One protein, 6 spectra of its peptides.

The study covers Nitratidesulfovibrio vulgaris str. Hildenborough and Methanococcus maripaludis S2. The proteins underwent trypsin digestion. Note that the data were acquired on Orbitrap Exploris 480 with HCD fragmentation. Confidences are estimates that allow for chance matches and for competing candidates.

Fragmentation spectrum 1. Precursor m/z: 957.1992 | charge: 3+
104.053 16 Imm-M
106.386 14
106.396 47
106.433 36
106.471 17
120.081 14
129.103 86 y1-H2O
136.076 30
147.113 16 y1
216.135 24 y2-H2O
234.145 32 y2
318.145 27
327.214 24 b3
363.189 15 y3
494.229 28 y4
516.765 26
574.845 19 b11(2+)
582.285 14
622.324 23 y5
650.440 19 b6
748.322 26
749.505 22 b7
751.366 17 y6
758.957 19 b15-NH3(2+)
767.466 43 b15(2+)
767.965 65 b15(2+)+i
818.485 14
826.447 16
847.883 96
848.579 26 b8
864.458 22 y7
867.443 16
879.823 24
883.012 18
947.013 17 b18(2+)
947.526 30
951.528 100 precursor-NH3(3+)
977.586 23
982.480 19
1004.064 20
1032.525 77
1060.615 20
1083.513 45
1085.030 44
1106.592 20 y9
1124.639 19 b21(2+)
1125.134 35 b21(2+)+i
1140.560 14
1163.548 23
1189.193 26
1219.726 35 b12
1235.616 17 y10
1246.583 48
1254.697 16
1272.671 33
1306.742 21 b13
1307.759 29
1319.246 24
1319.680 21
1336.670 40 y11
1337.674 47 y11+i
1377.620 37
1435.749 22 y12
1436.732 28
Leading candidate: AVRPLIVVENGASKVTEEILEKMESK (prob. 99%)

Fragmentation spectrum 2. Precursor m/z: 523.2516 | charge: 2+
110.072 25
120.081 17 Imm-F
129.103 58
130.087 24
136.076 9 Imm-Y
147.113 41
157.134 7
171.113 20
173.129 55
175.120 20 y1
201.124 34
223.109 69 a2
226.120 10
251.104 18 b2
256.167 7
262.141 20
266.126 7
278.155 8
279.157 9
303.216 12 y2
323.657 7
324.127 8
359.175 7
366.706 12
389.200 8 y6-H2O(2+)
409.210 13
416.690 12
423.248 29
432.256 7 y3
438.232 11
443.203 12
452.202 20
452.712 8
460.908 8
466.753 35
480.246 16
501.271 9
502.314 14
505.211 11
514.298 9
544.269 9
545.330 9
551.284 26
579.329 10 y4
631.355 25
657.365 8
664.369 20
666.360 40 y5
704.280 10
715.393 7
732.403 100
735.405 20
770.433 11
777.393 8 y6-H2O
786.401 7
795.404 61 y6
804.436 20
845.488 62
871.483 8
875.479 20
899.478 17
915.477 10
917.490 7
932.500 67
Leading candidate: SYESFEKR (prob. 99%)
Another precursor seems to contribute: ADHQHDKALAAFDK/3 at m/z 522.93, with y1 147.113, y2 262.141, y3 409.210, y4 480.246, y5 551.284, y6 664.369, b6 704.280, y7 735.405

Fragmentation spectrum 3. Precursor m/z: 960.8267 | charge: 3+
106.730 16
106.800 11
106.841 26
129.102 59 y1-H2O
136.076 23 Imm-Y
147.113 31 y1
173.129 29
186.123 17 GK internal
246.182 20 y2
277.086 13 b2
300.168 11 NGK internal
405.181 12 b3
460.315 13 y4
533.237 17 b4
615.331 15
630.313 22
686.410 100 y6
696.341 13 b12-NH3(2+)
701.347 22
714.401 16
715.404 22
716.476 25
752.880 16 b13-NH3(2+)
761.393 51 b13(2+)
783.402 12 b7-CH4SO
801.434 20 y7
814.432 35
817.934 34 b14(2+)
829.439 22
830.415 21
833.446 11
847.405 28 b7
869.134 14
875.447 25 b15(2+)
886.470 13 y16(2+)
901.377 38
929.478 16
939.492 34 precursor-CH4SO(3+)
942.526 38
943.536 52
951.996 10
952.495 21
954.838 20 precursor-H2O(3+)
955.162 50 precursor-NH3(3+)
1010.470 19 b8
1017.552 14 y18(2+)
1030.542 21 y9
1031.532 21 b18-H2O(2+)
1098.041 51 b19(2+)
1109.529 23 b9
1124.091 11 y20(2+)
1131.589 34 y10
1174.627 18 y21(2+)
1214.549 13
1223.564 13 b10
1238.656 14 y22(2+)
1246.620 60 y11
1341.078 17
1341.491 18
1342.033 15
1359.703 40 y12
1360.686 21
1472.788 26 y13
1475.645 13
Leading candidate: M[Oxidation]EKQTNVYVNGKLIDTTQDPETLVK (prob. 99%)

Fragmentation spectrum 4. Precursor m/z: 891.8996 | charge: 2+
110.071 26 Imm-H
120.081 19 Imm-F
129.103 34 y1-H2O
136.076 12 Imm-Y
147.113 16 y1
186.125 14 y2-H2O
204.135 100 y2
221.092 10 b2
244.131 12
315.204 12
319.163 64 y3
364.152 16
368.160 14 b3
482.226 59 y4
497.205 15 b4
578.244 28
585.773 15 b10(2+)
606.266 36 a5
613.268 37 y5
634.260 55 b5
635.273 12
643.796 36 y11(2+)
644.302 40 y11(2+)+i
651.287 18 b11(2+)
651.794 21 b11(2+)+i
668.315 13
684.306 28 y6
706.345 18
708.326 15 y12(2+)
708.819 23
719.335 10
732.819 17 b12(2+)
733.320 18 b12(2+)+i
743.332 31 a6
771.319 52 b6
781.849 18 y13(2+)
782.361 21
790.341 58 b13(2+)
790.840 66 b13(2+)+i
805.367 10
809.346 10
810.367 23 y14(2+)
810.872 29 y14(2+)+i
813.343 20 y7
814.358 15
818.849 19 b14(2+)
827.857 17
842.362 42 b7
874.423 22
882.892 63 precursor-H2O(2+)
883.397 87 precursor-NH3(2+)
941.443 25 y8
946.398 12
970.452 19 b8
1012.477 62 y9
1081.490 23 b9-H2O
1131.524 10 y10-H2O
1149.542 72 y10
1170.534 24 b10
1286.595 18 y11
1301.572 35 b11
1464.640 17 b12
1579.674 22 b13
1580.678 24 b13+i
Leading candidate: YGFEHHAKEAMYDGK (prob. 99%)

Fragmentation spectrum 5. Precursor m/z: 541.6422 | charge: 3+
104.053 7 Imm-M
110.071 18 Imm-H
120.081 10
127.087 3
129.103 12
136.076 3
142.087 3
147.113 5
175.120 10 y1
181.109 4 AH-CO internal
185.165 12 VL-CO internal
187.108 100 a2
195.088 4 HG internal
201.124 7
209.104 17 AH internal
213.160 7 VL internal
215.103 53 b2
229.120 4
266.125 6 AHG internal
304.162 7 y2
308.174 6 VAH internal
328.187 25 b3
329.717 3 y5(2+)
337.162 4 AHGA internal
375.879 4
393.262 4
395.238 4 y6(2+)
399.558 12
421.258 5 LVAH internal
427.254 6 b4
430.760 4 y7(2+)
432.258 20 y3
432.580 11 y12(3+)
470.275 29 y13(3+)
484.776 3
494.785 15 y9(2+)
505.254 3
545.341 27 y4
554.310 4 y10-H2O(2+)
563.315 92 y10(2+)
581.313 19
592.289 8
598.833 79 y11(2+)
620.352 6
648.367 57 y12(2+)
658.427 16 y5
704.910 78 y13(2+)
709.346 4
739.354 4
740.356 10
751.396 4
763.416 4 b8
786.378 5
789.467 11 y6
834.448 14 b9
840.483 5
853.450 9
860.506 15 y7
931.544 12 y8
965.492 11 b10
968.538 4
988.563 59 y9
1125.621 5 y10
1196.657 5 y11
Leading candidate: DVLVAHGAAMLLKER (prob. 99%)

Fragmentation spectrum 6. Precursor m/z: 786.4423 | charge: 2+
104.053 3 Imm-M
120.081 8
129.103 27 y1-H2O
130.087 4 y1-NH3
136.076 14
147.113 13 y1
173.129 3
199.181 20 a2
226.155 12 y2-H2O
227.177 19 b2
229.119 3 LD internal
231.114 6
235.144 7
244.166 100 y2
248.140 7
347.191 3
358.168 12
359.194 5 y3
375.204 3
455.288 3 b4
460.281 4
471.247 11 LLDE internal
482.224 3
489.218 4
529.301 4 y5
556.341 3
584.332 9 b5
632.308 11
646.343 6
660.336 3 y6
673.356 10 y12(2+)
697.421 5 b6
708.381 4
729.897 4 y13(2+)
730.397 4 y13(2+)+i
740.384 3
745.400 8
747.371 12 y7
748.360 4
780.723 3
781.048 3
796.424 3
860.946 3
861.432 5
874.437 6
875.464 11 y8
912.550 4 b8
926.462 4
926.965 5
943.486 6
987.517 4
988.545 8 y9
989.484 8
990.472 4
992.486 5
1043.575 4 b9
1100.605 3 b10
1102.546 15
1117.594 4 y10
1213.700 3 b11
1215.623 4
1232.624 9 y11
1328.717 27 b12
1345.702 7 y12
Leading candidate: LLLDELKSMGIDPK (prob. 99%)
Another precursor seems to contribute: QFVMMELTFKDNQVADLAEK/3 at m/z 786.39, with y3 347.191, b3 375.204, y4 460.281, y6 646.343, y9 987.517, y10 1102.546

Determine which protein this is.
DNA-directed RNA polymerase subunit beta (rpoB1, Q6LXI9, Methanococcus maripaludis).

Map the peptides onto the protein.
MEKQTNVYVNGKLIDTTQDPETLVK (1-25), AVRPLIVVENGASKVTEEILEKMESK (60-85), SYESFEKR (242-249), YGFEHHAKEAMYDGK (446-460), DVLVAHGAAMLLKER (520-534), LLLDELKSMGIDPK (591-604).

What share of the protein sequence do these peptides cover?
In residues: 103 of 611, or 17%.